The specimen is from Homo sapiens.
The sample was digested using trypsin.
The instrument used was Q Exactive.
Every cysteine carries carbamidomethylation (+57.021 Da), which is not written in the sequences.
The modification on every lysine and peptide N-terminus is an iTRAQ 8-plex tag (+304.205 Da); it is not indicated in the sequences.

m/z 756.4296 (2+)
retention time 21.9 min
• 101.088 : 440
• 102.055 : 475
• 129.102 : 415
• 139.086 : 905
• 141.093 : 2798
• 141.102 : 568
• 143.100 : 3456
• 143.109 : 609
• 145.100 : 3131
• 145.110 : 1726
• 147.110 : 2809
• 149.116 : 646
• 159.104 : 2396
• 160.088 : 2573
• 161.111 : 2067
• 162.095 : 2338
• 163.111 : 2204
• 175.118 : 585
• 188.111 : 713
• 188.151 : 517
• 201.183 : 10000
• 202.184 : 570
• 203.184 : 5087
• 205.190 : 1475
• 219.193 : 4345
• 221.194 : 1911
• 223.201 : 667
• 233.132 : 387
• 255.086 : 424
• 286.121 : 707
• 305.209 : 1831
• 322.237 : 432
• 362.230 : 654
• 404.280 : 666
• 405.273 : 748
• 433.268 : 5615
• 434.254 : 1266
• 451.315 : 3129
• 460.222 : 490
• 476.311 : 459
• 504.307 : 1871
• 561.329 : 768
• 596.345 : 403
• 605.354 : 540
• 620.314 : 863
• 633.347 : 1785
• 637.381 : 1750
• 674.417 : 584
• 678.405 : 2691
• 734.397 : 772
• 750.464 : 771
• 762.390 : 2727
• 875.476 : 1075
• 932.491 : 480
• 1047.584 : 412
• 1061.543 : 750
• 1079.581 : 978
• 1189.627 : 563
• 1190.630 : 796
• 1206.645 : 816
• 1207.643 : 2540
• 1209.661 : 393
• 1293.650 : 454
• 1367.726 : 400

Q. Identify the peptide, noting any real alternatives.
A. QAEEIGEK (99%)

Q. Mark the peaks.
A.
433.27,b1
451.32,y1
762.39,b4
504.31,b2
305.21,whole tag
633.35,b3
637.38,y3
875.48,b5
1079.58,y7
734.40,a4
750.46,y4
1061.54,b7
405.27,a1
605.35,a3
932.49,b6
102.06,Imm-E
476.31,a2